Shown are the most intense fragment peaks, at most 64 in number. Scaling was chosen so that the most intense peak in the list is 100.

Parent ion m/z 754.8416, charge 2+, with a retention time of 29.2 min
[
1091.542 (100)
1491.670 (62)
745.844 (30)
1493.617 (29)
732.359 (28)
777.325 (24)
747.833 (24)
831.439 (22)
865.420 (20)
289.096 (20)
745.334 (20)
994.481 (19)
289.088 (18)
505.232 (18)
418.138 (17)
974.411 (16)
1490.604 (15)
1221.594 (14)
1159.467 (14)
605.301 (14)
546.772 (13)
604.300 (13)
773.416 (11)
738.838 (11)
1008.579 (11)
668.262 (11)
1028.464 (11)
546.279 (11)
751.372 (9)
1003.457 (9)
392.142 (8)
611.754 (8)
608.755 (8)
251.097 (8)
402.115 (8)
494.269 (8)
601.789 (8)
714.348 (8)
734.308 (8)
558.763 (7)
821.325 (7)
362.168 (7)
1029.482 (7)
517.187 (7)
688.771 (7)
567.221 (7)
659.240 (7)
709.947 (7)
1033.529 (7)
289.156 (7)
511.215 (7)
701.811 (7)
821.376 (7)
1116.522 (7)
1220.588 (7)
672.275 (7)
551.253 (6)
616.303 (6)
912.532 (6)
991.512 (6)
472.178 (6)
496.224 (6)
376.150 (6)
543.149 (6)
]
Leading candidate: C[+57.0215]QEPYVQVSENR
Confidence: 0.99
Alternative assignments: none
Calculated monoisotopic mass: 1507.6725 Da
Mass error: -2.6 ppm
Matched intensity: 38%
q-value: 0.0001
Protein: EGF containing fibulin extracellular matrix protein 2a (efemp2a, A0A8C9YYA9)
Observed mass: 1507.669 Da
Stretches of unproven order: C1-Q2, S9-E10, N11-R12
Peak identities: b2 = 289.096, y2 = 289.156, b3 = 418.138, y4 = 505.232, y9²⁺ = 546.279, y10-H2O²⁺ = 601.789, y5 = 604.300, y6-H2O = 714.348, y6 = 732.359, parent-H2O²⁺ = 745.844, b6 = 777.325, y7 = 831.439, y8 = 994.481, y9 = 1091.542, y10 = 1220.588

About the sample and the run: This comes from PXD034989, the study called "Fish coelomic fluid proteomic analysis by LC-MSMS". Whole fluids stacked on NuPAGE gel and in-gel trypsin digested; HPLC fractions digested in solution. nanoLC on Aurora C18 column with 120 min (fluids) or 40 min (fractions) gradient, timsTOF Pro PASEF DDA. The peptides come from proteins digested with trypsin. The spectra were recorded on timsTOF Pro.